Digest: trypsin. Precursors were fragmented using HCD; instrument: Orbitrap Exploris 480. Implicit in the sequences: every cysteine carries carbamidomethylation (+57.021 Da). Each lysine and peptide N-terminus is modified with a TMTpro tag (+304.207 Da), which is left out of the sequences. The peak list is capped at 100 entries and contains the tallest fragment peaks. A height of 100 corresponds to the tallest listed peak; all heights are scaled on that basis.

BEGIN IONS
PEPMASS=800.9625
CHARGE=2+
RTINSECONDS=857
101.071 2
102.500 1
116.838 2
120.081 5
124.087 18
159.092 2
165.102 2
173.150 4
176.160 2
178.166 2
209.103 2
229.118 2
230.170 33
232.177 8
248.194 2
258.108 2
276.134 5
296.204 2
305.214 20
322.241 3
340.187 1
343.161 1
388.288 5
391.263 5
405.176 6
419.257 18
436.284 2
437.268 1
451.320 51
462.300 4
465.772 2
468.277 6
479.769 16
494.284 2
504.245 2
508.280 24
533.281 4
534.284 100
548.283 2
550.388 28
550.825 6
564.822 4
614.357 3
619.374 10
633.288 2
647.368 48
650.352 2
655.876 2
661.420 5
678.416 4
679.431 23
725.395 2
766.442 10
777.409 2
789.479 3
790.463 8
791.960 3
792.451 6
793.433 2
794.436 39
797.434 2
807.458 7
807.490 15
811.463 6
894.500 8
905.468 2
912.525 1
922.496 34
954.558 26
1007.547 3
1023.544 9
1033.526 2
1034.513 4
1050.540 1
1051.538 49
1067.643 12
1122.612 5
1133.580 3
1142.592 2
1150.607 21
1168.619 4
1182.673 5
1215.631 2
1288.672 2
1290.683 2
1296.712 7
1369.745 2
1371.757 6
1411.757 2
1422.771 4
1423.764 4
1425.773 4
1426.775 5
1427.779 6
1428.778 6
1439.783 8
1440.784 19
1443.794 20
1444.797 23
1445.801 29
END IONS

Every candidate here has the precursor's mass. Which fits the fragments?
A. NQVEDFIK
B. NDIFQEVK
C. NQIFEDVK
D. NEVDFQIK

Option: B; peptide: NDIFQEVK. Matched b and y ions by option: 4 for A, 14 for B, 7 for C and 6 for D.

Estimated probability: 99%
Marked peaks: 101.071 [Q immonium], 120.081 [F immonium], 229.118 [int DI], 258.108 [int QE], 276.134 [int FQ], 305.214 [whole tag], 391.263 [a1+], 405.176 [int FQE], 419.257 [b1+], 451.320 [y1+], 504.245 [int DIFQ], 534.284 [b2+], 550.388 [y2+], 619.374 [a3+], 647.368 [b3+], 661.420 [y3-H2O+], 679.431 [y3+], 766.442 [a4+], 777.409 [b4-NH3+], 789.479 [y4-H2O+], 790.463 [y4-NH3+], 791.960 [precursor-H2O++], 792.451 [precursor-NH3++], 794.436 [b4+], 807.490 [y4+], 894.500 [a5+], 905.468 [b5-NH3+], 922.496 [b5+], 954.558 [y5+], 1023.544 [a6+], 1033.526 [b6-H2O+], 1034.513 [b6-NH3+], 1051.538 [b6+], 1067.643 [y6+], 1122.612 [a7+], 1133.580 [b7-NH3+], 1150.607 [b7+], 1182.673 [y7+]